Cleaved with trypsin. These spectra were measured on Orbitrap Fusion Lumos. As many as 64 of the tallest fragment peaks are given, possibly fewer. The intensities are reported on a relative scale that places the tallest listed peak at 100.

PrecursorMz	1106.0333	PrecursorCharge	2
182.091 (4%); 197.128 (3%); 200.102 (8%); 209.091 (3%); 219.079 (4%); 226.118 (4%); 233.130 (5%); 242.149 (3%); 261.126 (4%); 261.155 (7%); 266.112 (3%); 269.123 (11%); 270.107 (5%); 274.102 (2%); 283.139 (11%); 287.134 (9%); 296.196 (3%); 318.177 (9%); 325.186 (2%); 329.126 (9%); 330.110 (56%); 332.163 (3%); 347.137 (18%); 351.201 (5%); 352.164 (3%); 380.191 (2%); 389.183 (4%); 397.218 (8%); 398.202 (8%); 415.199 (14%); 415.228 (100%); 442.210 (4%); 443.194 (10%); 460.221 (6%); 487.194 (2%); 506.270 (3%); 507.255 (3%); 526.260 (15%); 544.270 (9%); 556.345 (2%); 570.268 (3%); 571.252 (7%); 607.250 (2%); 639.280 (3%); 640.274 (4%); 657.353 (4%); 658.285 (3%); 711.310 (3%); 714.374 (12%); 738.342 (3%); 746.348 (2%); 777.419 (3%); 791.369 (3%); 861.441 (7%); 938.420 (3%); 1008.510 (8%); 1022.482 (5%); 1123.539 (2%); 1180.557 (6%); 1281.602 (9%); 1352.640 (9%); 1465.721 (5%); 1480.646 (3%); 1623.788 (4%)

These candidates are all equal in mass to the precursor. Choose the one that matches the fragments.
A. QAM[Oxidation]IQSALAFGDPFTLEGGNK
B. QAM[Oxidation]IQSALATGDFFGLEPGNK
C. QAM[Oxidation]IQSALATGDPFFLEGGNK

Option B: QAM[Oxidation]IQSALATGDFFGLEPGNK. The b and y ion matches total 10 for A, 18 for B and 13 for C.

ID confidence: almost certain
Matched peaks: 182.09 is b2-H2O | 200.10 is b2 | 219.08 is int AM[Oxidation] | 233.13 is int M[Oxidation]I-CO | 242.15 is int IQ | 261.13 is int M[Oxidation]I | 261.16 is y2 | 269.12 is int PGN | 274.10 is int TGD | 283.14 is b3-CH4SO | 287.13 is int QSA | 318.18 is y3 | 329.13 is b3-H2O | 330.11 is b3-NH3 | 332.16 is int AM[Oxidation]I | 347.14 is b3 | 352.16 is int FFG | 389.18 is int M[Oxidation]IQ | 397.22 is y4-H2O | 398.20 is y4-NH3 | 415.23 is y4 | 442.21 is b4-H2O | 443.19 is b4-NH3 | 460.22 is b4 | 526.26 is y5-H2O | 544.27 is y5 | 570.27 is b5-H2O | 571.25 is b5-NH3 | 657.35 is y6 | 658.29 is b6-NH3 | 714.37 is y7 | 746.35 is b7 | 861.44 is y8 | 1008.51 is y9 | 1123.54 is y10 | 1180.56 is y11 | 1281.60 is y12 | 1352.64 is y13 | 1465.72 is y14 | 1623.79 is y16